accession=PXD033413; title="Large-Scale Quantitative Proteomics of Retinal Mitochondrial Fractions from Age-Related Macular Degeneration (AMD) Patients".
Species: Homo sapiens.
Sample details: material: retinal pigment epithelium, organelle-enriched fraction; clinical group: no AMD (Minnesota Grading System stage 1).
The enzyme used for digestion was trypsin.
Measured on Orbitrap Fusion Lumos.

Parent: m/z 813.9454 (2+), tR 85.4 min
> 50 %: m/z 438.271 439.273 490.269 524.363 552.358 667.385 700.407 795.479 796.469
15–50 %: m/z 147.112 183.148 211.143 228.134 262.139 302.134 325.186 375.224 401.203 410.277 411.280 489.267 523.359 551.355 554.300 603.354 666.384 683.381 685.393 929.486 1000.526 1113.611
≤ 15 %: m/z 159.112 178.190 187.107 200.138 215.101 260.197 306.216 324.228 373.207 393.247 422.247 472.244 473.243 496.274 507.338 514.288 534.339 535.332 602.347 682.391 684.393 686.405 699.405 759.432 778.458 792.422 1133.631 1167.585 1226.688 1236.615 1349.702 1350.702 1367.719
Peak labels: y(1) 147.112; a(2) 159.112; b(2) 187.107; y(2) 260.197; b(3) 302.134; a(4) 373.207; b(4) 401.203; b(5)-H2O 496.274; b(5) 514.288; y(7) 792.422; y(8) 929.486; y(9) 1000.526; y(10) 1113.611; b(11) 1167.585; y(11) 1226.688; b(12)-H2O 1236.615; b(13)-H2O 1349.702; b(13)-H2O 13C 1350.702; b(13) 1367.719
Possible identities:
#1 SVDVLLAHC[Carbamidomethyl]TASLIK (confidence 99%)
Molecular formula: C71H123N19O22S
Mass error: -3.0 ppm
Matched intensity: 19%
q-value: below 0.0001
Organism: Homo sapiens